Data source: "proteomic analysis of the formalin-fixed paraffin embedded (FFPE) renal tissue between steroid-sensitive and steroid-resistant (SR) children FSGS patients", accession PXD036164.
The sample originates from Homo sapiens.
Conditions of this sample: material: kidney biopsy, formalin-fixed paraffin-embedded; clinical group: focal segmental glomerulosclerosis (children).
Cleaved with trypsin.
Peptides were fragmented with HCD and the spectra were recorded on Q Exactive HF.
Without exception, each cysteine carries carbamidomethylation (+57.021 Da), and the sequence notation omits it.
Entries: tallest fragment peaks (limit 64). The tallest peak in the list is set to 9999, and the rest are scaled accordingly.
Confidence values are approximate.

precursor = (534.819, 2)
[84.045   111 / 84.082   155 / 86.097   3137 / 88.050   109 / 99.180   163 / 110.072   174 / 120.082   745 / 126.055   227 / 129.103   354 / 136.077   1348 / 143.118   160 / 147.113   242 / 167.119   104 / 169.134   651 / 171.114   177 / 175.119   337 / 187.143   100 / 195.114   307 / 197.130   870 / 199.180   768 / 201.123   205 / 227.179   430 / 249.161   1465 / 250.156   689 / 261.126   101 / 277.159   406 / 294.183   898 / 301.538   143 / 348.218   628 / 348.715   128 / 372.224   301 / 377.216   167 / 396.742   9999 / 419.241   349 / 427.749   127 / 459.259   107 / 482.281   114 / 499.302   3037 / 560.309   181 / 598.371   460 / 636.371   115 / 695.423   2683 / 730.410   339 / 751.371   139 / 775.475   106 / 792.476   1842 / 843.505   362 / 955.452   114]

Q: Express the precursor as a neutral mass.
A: The neutral mass is 1067.623 Da, from (m/z − 1.00728) × 2.

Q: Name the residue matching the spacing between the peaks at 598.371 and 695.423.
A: The observed gap, 97.052, agrees with the residue mass of proline (P), 97.053.

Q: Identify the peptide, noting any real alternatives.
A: LYPPVPGIGR, very strong, 99%

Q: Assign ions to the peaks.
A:
396.742	y8^2
86.097	L/I immonium
499.302	y5
695.423	y7
792.476	y8
249.161	a2
136.077	Y immonium
294.183	int PPV
197.130	int PV
250.156	y5^2
169.134	int PV-CO
348.218	y7^2
598.371	y6
277.159	b2
175.119	y1
195.114	int PP
171.114	int GI
143.118	int GI-CO
482.281	y5-NH3
167.119	int PP-CO
261.126	int YP

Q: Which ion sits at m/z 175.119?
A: m/z 175.119: y1, the last residue (R), charge 1+.

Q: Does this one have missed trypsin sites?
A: Count: 0.